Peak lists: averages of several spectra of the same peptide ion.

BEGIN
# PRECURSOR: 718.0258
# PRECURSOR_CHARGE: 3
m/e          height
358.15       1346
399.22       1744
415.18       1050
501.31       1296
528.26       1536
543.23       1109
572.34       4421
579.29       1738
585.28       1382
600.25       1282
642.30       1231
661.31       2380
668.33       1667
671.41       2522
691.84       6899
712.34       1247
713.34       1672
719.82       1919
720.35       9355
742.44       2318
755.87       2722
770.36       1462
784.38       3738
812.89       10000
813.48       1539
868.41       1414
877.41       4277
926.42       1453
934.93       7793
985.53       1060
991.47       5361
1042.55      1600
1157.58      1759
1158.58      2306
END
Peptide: AVLDEGGAGPGAN(deam)GGDAAVATRPK 99%
Chemical formula: C89H146N28O34
Intensity explained: 92%
Fragment matches: 812.89 y19(2+), 720.35 y16(2+), 934.93 y21(2+), 691.84 y15(2+), 991.47 y22(2+), 572.34 y5, 877.41 y20(2+), 784.38 y18(2+), 755.87 y17(2+), 671.41 y6, 661.31 y22(3+), 742.44 y7, 1158.58 y12 isotope, 1157.58 y12, 399.22 b4, 579.29 y12(2+), 713.34 b8, 1042.55 y11, 813.48 y8, 528.26 b5, 770.36 b9, 868.41 y20-H2O(2+), 585.28 b6, 358.15 internal LDE, 501.31 y4, 712.34 precursor-NH3(3+), 642.30 b7, 985.53 y10, 415.18 internal LDEG

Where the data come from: Sample source (organism): Zea mays. Which fragmentation method? CID.